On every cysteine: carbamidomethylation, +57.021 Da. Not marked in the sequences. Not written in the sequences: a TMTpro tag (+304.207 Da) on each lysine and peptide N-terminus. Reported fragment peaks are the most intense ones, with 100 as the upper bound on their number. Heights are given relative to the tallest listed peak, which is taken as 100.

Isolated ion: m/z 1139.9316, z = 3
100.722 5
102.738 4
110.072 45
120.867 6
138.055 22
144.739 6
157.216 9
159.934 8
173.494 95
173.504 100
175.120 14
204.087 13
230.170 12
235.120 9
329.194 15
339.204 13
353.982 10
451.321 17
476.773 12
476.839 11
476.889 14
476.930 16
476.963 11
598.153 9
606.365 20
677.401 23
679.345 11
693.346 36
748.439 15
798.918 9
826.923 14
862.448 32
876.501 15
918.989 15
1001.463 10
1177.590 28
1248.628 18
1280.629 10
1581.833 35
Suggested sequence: MAVAAQEGDAHPLGALPVGTLINNVESEPGR, strong
Modifications: only the fixed ones | Intensity explained: 47% | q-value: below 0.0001 | Source protein: Large ribosomal subunit protein uL2m (Mrpl2, Q9D773) | Protein's organism: Mus musculus | Precursor neutral mass: 3416.773 Da
Identified fragments:
110.07	immonium H
175.12	y1
235.12	int(HP)
329.19	y3
339.20	int(PLGA)
606.37	b3
677.40	b4
693.35	b11²⁺
748.44	b5
826.92	b14²⁺
862.45	b15²⁺
876.50	b6
918.99	b16²⁺
1001.46	y9
1177.59	b9
1248.63	b10
1581.83	y15

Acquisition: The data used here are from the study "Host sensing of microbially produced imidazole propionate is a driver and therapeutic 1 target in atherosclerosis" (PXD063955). The sample was taken from Mus musculus. The enzyme used for digestion was trypsin. Acquired on Orbitrap Fusion with HCD.